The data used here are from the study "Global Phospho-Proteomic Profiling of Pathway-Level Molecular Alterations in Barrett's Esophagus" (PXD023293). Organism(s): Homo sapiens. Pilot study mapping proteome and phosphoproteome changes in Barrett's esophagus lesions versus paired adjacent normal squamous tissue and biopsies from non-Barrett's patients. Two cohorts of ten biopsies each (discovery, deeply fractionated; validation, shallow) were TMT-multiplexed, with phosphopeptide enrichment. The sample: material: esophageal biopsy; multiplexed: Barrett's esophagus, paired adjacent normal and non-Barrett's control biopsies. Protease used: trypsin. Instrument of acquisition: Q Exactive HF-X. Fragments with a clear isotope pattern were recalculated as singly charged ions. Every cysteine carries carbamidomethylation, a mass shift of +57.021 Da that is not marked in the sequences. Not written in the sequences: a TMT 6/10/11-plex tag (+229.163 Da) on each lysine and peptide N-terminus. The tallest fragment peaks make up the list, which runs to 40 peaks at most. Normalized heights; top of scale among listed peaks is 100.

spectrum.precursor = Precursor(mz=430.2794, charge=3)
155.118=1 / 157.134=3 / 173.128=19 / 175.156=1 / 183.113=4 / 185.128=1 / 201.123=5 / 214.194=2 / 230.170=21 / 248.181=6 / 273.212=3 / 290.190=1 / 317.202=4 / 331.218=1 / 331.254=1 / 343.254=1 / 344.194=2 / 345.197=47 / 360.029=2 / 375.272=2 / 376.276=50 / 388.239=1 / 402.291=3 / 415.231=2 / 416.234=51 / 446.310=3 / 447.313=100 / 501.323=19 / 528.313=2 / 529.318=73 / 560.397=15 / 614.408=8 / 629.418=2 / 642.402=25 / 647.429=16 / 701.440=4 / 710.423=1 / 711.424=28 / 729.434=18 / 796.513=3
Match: N(deam)ALLSLAK (prob. 99%)
PTMs: deamidation on N1
Chemical formula: C53[13C]8H107N11[15N]2O16
Calculated monoisotopic mass: 1287.8168 Da
Precursor error: -0.3 ppm
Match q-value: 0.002
Protein match: Annexin A1 (ANXA1, P04083)
Taxon: Homo sapiens
Measured neutral mass: 1287.816 Da
Order taken from the database: none
Peak annotations:
  376.276 y1
  447.313 y2
  560.397 y3
  647.429 y4
  345.197 b1
  416.234 b2
  529.318 b3
  642.402 b4
  729.434 b5
  629.418 y4-H2O
  711.424 b5-H2O
  317.202 a1
  388.239 a2
  501.323 a3
  614.408 a4
  701.440 a5
  157.134 internal-AL-CO
  173.128 internal-LS-CO
  183.113 internal-LS-H2O
  185.128 internal-AL
  201.123 internal-LS
  230.170 tag ion